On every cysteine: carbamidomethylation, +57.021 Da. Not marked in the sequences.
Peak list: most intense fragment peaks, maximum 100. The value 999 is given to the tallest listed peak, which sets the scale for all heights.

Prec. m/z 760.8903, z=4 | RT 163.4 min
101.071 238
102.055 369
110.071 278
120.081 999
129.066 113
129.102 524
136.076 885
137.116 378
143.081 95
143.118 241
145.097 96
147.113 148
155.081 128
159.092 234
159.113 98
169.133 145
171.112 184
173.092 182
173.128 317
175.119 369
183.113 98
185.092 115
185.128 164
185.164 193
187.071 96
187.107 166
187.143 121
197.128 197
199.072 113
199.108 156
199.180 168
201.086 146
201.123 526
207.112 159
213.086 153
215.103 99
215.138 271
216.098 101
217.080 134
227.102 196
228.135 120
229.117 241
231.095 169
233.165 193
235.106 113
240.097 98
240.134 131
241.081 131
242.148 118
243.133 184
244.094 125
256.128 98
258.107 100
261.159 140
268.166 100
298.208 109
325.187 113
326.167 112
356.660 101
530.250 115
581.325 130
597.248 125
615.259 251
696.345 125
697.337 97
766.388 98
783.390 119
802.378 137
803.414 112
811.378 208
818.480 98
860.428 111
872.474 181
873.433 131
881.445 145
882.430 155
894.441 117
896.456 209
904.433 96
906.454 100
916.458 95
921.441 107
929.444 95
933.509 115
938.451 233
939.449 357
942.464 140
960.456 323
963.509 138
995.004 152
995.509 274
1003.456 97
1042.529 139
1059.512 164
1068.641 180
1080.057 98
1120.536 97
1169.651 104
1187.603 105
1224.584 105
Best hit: PTEETGPVAGILDTETLEKVSITEAM(+15.99)HR - 0.90
Modifications: oxidation on M26 | Elemental formula: C129H214N34O48S | Calculated mass: 3039.5070 Da | Error: +8.2 ppm | Matched intensity: 32% | Backbone bonds with an ion: 13 of 27 | From protein: Plectin (PLEC, Q15149) | Neutral mass: 3039.532 Da | Order not shown by the fragments: P1-T2, E3-G6, P7-V8, D13-E18, I22-E24, A25-H27
Peak assignments:
102.055,imm. E
110.071,imm. H
171.112,a2
175.119,y1
199.108,b2
228.135,internal VAG
242.148,internal AGI
256.128,internal TGP
268.166,internal PVA
325.187,internal GPVA
530.250,y4
597.248,b6-H2O
615.259,b6
696.345,y6-CH4SO
783.390,a8
811.378,b8
873.433,y7
882.430,b9
896.456,y8-CH4SO
906.454,y16-CH4SO^2+
921.441,b10-H2O
929.444,y16-H2O^2+
938.451,y16^2+
939.449,b10
942.464,y8-H2O
960.456,y8
995.004,y17^2+
995.509,y17^2+ 13C
1042.529,y18-H2O^2+
1059.512,y9
1080.057,y19^2+
1187.603,y10

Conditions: The sample derives from Homo sapiens. Experimental condition: material: breast tumour tissue (FFPE) spiked with super-SILAC mix. Fragmentation mode: HCD.